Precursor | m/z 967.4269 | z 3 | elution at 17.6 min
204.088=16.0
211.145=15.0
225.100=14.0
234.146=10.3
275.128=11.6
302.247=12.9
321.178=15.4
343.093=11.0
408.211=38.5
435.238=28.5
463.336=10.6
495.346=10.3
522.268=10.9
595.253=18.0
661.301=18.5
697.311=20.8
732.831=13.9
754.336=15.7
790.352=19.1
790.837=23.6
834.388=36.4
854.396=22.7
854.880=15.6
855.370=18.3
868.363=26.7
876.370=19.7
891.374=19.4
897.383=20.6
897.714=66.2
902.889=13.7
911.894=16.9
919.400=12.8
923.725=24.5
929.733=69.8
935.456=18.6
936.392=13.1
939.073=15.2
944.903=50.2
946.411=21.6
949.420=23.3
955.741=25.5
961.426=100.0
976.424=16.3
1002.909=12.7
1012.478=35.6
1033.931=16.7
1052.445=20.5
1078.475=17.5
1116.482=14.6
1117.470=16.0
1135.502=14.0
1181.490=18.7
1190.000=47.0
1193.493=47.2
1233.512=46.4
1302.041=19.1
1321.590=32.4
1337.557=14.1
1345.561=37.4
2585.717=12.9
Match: LPSHSFEVDHEDADKDEDTTSHSSSK
Probability: 99%
Also possible: none
Precursor mass error: +7.2 ppm | Bond coverage: 18 of 25 | Protein: Dedicator of cytokinesis 10 (DOCK10, F7DV35) | Organism: Equus caballus | Measured neutral mass: 2899.259 Da | Order not shown by the fragments: E7-D9, E11-D12, T19-H22, S25-K26
Peak identities:
| m/z | ion |
|---|---|
| 211.145 | b2 |
| 225.100 | SH internal |
| 234.146 | y2 |
| 321.178 | y3 |
| 408.211 | y4 |
| 435.238 | b4 |
| 522.268 | b5 |
| 661.301 | y12²⁺ |
| 697.311 | b12²⁺ |
| 732.831 | b13²⁺ |
| 754.336 | y14²⁺ |
| 790.352 | b14²⁺ |
| 834.388 | y8 |
| 854.396 | b15²⁺ |
| 868.363 | y23³⁺ |
| 876.370 | y16²⁺ |
| 897.383 | y24³⁺ |
| 902.889 | b16-H2O²⁺ |
| 911.894 | b16²⁺ |
| 929.733 | y25³⁺ |
| 936.392 | y17-NH3²⁺ |
| 944.903 | y17²⁺ |
| 949.420 | y9 |
| 961.426 | precursor-H2O³⁺ |
| 976.424 | b17²⁺ |
| 1012.478 | b9 |
| 1033.931 | b18²⁺ |
| 1078.475 | y10 |
| 1116.482 | y20²⁺ |
| 1181.490 | y21-NH3²⁺ |
| 1190.000 | y21²⁺ |
| 1193.493 | y11 |
| 1233.512 | y22²⁺ |
| 1302.041 | y23²⁺ |
| 1321.590 | y12 |
| 1345.561 | y24²⁺ |

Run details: The sample is from Equus caballus. Experimental condition: material: airway mucus from bronchoalveolar lavage fluid; extract: Alcian Blue precipitated mucus pellet, FASP tryptic digest. Protein digestion was performed with trypsin. The instrument was Q Exactive HF, and the fragmentation method was HCD.